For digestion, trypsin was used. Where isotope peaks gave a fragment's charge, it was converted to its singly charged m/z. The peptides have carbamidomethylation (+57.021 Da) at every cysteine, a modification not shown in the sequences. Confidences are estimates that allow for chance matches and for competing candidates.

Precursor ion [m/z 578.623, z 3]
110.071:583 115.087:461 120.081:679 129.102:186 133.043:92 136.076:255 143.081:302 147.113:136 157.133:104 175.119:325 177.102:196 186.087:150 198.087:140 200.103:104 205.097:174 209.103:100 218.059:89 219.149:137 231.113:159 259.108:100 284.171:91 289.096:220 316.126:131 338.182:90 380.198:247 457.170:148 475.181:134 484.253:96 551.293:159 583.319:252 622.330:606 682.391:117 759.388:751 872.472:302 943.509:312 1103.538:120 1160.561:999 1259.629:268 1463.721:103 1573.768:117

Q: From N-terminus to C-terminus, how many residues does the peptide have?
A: The peptide has 16 residues.

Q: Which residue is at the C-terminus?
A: Residue: arginine (R).

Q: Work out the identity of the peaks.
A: 175.12 is y1 +R, 338.18 is y2 +Y, 551.29 is y4 +NV, 622.33 is y5 +A, 759.39 is y6 +H, 380.20 is y6++, 872.47 is y7 +L, 943.51 is y8 +A, 1103.54 is y9 +C, 1160.56 is y10 +G, 1259.63 is y11 +V, 1463.72 is y13 +GF, 143.08 is b2 +AA, 115.09 is a2, 177.10 is int GF-CO, 186.09 is int QG, 200.10 is int AQ, 205.10 is int GF, 209.10 is int HA, 218.06 is int GC, 289.10 is int GCA, 110.07 is immonium H, 120.08 is immonium F, 133.04 is immonium C(cam), 136.08 is immonium Y

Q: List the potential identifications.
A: AAQGFVGCALHANVYR, 0.99

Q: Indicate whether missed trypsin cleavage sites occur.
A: The peptide contains none.

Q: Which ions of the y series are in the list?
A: y1, y2, y4, y5, y6, y7, y8, y9, y10, y11 and y13.

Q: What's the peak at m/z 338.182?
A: The ion observed at m/z 338.182 is y2. It represents the last 2 residues (YR), charge 1+.